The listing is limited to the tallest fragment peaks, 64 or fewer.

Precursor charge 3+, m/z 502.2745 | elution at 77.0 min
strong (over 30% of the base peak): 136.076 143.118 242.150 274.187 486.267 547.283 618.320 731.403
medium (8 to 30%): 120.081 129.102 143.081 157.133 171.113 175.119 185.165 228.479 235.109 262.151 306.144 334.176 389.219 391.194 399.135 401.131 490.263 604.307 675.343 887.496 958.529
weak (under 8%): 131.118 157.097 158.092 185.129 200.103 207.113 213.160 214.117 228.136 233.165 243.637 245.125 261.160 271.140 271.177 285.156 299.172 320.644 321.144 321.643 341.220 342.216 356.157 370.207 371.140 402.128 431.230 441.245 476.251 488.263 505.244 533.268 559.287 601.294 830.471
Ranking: {"GLYAAAAGVLAGVESR": "firm"}
Modifications: none
Calculated mass: 1503.8045 Da
Explained intensity: 70%
Bond coverage: 13 of 15
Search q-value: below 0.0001
Protein: 28S rRNA (cytosine-C(5))-methyltransferase (NSUN5, Q96P11)
Residues: 2-17
Organism: Homo sapiens
Measured neutral mass: 1503.802 Da
Order not shown by the fragments: G1-L2
Interpreted peaks: GV-CO internal (129.102) | imm. Y (136.076) | AA internal (143.081) | a2 (143.118) | GV internal (157.097) | LA-CO internal (157.133) | y1-NH3 (158.092) | b2 (171.113) | y1 (175.119) | LA internal (185.129) | VL-CO internal (185.165) | AAG internal (200.103) | YA-CO internal (207.113) | VL internal (213.160) | AAA internal (214.117) | AGV internal (228.136) | YA internal (235.109) | LAG internal (242.150) | y2-NH3 (245.125) | y2 (262.151) | AAAG internal (271.140) | AAAA internal (285.156) | AAGV internal (299.172) | YAA internal (306.144) | b3 (334.176) | AGVL internal (341.220) | y3 (391.194) | b5 (476.251) | y4 (490.263) | b6 (547.283) | y6-NH3 (601.294) | b7 (618.320) | b8 (675.343) | y7 (731.403) | y8 (830.471) | b10 (887.496) | b11 (958.529)

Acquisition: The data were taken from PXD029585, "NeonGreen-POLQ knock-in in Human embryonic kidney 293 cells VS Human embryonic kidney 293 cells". Organism(s): Homo sapiens. Experimental condition: strain: HEK-293T; material: nuclear extract; extract: mNeonGreen-Trap immunoprecipitation. Proteolysis was carried out with trypsin. Acquired on Orbitrap Exploris 480 with HCD.